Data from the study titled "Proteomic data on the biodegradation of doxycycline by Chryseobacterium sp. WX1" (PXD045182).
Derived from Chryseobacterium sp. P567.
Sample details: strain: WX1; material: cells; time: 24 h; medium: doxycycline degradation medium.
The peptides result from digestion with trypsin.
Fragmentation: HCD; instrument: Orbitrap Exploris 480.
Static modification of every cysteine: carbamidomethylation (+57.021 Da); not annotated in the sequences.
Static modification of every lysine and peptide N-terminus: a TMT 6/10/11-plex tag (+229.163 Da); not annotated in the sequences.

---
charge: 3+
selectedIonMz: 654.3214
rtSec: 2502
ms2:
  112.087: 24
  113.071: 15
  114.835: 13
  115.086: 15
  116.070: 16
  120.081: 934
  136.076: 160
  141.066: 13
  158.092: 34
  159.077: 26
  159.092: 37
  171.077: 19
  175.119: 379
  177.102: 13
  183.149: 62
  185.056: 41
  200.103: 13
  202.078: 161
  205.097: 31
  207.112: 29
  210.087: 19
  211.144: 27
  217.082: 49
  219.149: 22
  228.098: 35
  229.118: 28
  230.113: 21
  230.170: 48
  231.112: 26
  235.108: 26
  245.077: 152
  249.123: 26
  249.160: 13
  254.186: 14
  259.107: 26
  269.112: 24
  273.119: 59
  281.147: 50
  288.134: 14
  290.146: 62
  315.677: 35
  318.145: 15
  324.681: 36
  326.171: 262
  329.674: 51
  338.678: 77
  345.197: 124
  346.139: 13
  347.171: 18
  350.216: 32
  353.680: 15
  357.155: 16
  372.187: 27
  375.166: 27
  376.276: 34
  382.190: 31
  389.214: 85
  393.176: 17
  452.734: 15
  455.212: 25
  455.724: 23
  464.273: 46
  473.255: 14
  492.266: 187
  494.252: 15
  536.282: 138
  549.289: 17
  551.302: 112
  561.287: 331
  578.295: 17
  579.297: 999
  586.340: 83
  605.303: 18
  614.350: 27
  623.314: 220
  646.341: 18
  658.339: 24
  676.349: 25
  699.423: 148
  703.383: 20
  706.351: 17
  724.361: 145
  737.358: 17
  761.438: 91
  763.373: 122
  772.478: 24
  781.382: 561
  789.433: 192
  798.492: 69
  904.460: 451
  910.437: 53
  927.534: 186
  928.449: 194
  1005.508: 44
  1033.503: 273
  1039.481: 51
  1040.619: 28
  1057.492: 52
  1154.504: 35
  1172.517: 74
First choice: DFSPLDEFGTSFVDR
ID confidence: very high, 99%
Modified residues: only the fixed ones
Calculated mass: 1959.9417 Da
Share of listed intensity explained: 79%
Backbone bonds with an ion: 14 of 14
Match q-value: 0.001
Observed mass: 1959.942 Da
Ion assignments: y1 = 175.119; y2 = 290.146; y3 = 389.214; y4 = 536.282; y5 = 623.314; y6 = 724.361; y7 = 781.382; y8 = 928.449; y9 = 1057.492; y10 = 1172.517; b1 = 345.197; b2 = 492.266; b3 = 579.297; b4 = 676.349; b5 = 789.433; b6 = 904.460; b7 = 1033.503; y1-NH3 = 158.092; y2-NH3 = 273.119; y3-NH3 = 372.187; y5-H2O = 605.303; y6-H2O = 706.351; y6-H2O²⁺ = 353.680; y7-H2O = 763.373; y7-H2O²⁺ = 382.190; y8-H2O = 910.437; y8-H2O²⁺ = 455.724; y9-H2O = 1039.481; y10-H2O = 1154.504; b3-H2O = 561.287; b4-H2O = 658.339; a2 = 464.273; a3 = 551.302; a5 = 761.438; a7 = 1005.508; internal-GT-H2O = 141.066; internal-GT = 159.077; internal-FG-CO = 177.102; internal-PL-CO = 183.149; internal-FG = 205.097; internal-FS-CO = 207.112; internal-PL = 211.144; internal-DE-CO = 217.082; internal-LD = 229.118; internal-FS = 235.108; internal-DE = 245.077; internal-PLD = 326.171; internal-FGTS = 393.176; internal-PLDE = 455.212; imm R-NH3 = 112.087; imm F = 120.081; tag ion = 230.170